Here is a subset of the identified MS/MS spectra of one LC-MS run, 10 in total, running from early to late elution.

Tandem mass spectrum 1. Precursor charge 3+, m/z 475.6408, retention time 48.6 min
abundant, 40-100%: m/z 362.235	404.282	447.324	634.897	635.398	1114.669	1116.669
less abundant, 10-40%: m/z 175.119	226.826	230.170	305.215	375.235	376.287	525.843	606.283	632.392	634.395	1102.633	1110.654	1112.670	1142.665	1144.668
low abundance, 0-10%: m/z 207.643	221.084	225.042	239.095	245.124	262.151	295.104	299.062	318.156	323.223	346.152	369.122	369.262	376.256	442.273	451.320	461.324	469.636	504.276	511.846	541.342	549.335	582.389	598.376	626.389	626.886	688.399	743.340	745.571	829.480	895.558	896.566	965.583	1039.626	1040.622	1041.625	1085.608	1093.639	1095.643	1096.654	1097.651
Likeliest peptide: [TMTpro]-K[TMTpro]ALELSR
Probability: 90%
PTMs: a TMTpro tag on the N-terminus and a TMTpro tag on K1
Calculated mass: 1423.9008 Da
Fragment ions: 525.843 b4²⁺, 175.119 y1, 375.235 y3, 305.215 cleaved tag, 461.324 b3²⁺, 582.389 b5²⁺, 688.399 y6, 245.124 y2-NH3, 469.636 prec-H2O³⁺, 369.262 b1²⁺, 262.151 y2, 504.276 y4

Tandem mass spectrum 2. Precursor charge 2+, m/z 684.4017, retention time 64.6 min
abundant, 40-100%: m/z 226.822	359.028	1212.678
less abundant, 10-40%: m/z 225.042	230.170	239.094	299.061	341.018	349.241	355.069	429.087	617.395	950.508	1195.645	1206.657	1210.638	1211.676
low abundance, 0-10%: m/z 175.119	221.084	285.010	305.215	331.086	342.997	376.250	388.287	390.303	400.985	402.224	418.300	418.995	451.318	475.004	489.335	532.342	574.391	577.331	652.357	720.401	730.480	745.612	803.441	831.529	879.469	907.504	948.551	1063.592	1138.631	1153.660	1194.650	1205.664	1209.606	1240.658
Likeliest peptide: [TMTpro]-LAQITQYAR
Probability: 90%
PTMs: a TMTpro tag on the N-terminus
Calculated mass: 1366.7893 Da
Fragment ions: 950.508 y8, 617.395 b3, 175.119 y1, 730.480 b4, 418.300 b1, 390.303 a1, 305.215 cleaved tag, 879.469 y7, 831.529 b5, 489.335 b2

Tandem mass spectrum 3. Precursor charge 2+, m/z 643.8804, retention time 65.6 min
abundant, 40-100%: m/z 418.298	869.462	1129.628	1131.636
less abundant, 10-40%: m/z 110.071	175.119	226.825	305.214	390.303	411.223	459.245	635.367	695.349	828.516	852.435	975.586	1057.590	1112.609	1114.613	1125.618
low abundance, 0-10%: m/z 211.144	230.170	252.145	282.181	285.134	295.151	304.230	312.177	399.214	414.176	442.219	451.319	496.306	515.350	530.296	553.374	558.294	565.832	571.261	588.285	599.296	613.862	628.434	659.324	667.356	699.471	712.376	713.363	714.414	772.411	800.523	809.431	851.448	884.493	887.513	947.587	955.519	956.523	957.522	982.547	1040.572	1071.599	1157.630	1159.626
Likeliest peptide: [TMTpro]-LPLAEFHR
Probability: 99%
PTMs: a TMTpro tag on the N-terminus
Calculated mass: 1285.7467 Da
Fragment ions: 869.462 y7, 418.298 b1, 390.303 a1, 175.119 y1, 459.245 y3, 852.435 y7-NH3, 305.214 cleaved tag, 828.516 b5, 635.367 prec-NH3²⁺, 975.586 b6, 411.223 internal-PLAE, 110.071 Imm-H, 695.349 internal-PLAEFH, 295.151 y2-NH3, 628.434 b3, 699.471 b4, 312.177 y2, 659.324 y5, 558.294 internal-PLAEF, 442.219 y3-NH3, 588.285 y4, 285.134 internal-FH, 282.181 internal-PLA, 772.411 y6, 947.587 a6, 571.261 y4-NH3, 211.144 internal-PL, 851.448 y7-H2O, 800.523 a5, 515.350 b2, 414.176 internal-EFH

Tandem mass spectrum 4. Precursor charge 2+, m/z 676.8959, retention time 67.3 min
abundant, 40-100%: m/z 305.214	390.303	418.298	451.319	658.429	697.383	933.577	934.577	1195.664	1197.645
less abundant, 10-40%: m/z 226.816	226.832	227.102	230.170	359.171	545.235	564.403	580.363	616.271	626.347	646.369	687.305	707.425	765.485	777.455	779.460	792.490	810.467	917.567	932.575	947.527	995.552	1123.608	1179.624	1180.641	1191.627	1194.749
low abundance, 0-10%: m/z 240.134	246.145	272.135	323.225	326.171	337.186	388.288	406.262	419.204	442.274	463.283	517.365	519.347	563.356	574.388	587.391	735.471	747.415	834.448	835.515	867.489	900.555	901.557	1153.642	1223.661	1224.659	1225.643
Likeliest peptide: [TMTpro]-TLSTPLFNR
Probability: 90%
PTMs: a TMTpro tag on the N-terminus
Calculated mass: 1351.7784 Da
Fragment ions: 305.214 cleaved tag, 707.425 b4, 646.369 y5, 947.527 y8, 917.567 b6, 406.262 b1, 272.135 y2-NH3, 419.204 y3-NH3, 834.448 y7, 747.415 y6, 519.347 b2
Another precursor seems to contribute: [TMTpro]-ASYAIGQQIGGNLK[TMTpro], 3+, precursor 676.73. Ions: 451.319 y1, 463.283 b2, 564.403 y2, 626.347 b3, 697.383 b4, 735.471 y4, 792.490 y5, 810.467 b5, 867.489 b6, 995.552 b7, 1123.608 b8

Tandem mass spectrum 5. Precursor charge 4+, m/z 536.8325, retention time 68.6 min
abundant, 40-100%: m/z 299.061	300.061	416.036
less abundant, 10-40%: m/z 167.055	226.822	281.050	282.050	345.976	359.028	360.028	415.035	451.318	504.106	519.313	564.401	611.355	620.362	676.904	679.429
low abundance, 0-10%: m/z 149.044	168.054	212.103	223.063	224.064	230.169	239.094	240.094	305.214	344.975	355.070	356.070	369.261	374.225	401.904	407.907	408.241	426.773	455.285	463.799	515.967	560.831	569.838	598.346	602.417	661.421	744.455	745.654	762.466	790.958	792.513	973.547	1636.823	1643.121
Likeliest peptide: [TMTpro]-K[TMTpro]DGQTTLLDLK[TMTpro]
Probability: 99%
PTMs: a TMTpro tag on the N-terminus, a TMTpro tag on K1 and a TMTpro tag on K11
Calculated mass: 2143.3034 Da
Fragment ions: 451.318 y1, 611.355 b6-H2O²⁺, 620.362 b6²⁺, 679.429 y3, 519.313 b4²⁺, 564.401 y2, 676.904 b7²⁺, 569.838 b5²⁺, 426.773 b2²⁺, 455.285 b3²⁺, 661.421 y3-H2O, 560.831 b5-H2O²⁺, 790.958 b9²⁺, 369.261 b1²⁺, 305.214 cleaved tag, 792.513 y4

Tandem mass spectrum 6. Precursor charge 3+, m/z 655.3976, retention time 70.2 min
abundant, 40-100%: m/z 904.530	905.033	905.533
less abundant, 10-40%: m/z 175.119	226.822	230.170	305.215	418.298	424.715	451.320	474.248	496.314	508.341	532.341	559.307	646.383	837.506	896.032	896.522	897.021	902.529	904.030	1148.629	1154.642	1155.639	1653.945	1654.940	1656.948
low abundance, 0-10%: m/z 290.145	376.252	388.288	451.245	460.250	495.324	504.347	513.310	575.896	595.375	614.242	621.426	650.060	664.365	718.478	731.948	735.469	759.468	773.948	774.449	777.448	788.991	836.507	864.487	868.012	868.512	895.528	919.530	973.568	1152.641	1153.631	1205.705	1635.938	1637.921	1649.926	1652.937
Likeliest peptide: [TMTpro]-LNNLVDK[TMTpro]GLVDR
Probability: 99%
PTMs: a TMTpro tag on the N-terminus and a TMTpro tag on K7
Calculated mass: 1963.1712 Da
Fragment ions: 175.119 y1, 496.314 y6²⁺, 532.341 b2, 418.298 b1, 305.215 cleaved tag, 896.032 b11²⁺ iso1, 646.383 b3, 895.528 b11²⁺, 973.568 b6, 759.468 b4, 774.449 y11²⁺ iso1, 290.145 y2, 731.948 b8²⁺, 504.347 a2, 773.948 y11²⁺, 1205.705 y8

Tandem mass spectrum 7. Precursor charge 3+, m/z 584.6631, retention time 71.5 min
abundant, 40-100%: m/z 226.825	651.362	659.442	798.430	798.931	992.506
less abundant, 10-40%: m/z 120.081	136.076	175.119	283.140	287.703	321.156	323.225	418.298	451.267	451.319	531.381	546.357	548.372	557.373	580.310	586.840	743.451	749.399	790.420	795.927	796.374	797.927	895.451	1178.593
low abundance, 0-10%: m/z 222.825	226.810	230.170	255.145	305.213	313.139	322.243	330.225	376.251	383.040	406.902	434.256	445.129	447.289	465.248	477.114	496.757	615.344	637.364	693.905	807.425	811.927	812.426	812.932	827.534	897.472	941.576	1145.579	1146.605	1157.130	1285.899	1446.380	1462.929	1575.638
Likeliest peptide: [TMTpro]-LRWPVSEEIYR
Probability: 99%
PTMs: a TMTpro tag on the N-terminus
Calculated mass: 1750.9691 Da
Fragment ions: 651.362 b8²⁺, 992.506 y8, 175.119 y1, 557.373 b2-NH3, 287.703 b2²⁺, 1178.593 y9, 418.298 b1, 586.840 b7²⁺, 743.451 b3-NH3, 136.076 Imm-Y, 895.451 y7, 451.267 y3, 321.156 y2-NH3, 580.310 y4, 305.213 cleaved tag, 496.757 y8²⁺

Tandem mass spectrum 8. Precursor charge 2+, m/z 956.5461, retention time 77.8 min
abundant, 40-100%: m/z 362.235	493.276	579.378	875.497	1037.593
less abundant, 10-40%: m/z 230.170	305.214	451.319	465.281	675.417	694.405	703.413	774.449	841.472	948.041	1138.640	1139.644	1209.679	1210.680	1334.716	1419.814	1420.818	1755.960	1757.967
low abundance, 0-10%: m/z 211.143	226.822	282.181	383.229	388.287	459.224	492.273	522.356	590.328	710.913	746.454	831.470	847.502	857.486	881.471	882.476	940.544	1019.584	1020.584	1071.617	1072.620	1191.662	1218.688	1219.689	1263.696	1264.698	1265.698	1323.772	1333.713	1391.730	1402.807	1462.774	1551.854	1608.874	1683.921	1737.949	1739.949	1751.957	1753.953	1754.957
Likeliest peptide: [TMTpro]-GMPIATPVFDGAK[TMTpro]
Probability: 99%
PTMs: a TMTpro tag on the N-terminus and a TMTpro tag on K13
Calculated mass: 1911.0785 Da
Fragment ions: 493.276 b2, 579.378 y3, 1037.593 y7, 875.497 b6, 362.235 b1, 774.449 b5, 703.413 b4, 451.319 y1, 465.281 a2, 841.472 y5, 694.405 y4, 1210.680 y9 iso1, 675.417 a4, 1139.644 y8 iso1, 1138.640 y8, 1419.814 y11, 1209.679 y9, 948.041 prec-NH3²⁺, 305.214 cleaved tag, 590.328 b3, 522.356 y2, 1072.620 b8 iso1, 1333.713 b10, 857.486 b6-H2O, 1071.617 b8, 847.502 a6, 383.229 internal-PIAT, 1191.662 y9-H2O, 459.224 internal-PVFD, 282.181 internal-PIA, 1020.584 y7-H2O iso1, 1219.689 b9 iso1, 746.454 a5, 1019.584 y7-H2O, 211.143 internal-PI, 940.544 y6, 1218.688 b9

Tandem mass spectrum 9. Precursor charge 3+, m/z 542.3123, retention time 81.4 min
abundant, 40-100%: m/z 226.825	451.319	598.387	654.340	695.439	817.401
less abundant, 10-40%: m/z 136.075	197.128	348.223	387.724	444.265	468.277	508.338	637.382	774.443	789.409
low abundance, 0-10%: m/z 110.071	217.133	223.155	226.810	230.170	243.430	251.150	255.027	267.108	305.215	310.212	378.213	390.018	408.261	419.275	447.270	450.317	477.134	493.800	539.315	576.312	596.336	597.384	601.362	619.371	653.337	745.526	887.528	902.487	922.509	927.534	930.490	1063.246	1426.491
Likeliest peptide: [TMTpro]-YADYLPFK[TMTpro]
Probability: 99%
PTMs: a TMTpro tag on the N-terminus and a TMTpro tag on K8
Calculated mass: 1623.9158 Da
Fragment ions: 654.340 b3, 695.439 y3, 451.319 y1, 817.401 b4, 598.387 y2, 348.223 y3²⁺, 136.075 Imm-Y, 789.409 a4, 468.277 b1, 930.490 b5, 305.215 cleaved tag, 539.315 b2, 902.487 a5

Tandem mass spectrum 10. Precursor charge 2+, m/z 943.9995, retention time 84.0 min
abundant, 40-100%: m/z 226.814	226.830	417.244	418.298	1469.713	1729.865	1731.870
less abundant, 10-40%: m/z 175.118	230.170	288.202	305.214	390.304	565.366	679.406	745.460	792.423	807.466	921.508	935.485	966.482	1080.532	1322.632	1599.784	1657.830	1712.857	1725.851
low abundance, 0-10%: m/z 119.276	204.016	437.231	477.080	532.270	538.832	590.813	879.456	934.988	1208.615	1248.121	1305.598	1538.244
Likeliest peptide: [TMTpro]-LFNQNSSLFDEIR
Probability: 99%
PTMs: a TMTpro tag on the N-terminus
Calculated mass: 1885.9859 Da
Fragment ions: 418.298 b1, 417.244 y3, 935.485 prec-NH3²⁺, 288.202 y2, 1322.632 y11, 679.406 b3, 390.304 a1, 1080.532 y9, 305.214 cleaved tag, 175.118 y1, 807.466 b4, 792.423 y6, 921.508 b5, 565.366 b2, 1599.784 b11, 966.482 y8, 934.988 prec-H2O²⁺, 1305.598 y11-NH3, 879.456 y7, 532.270 y4

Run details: Digestion was done with trypsin. The measurements were made on Orbitrap Fusion Lumos.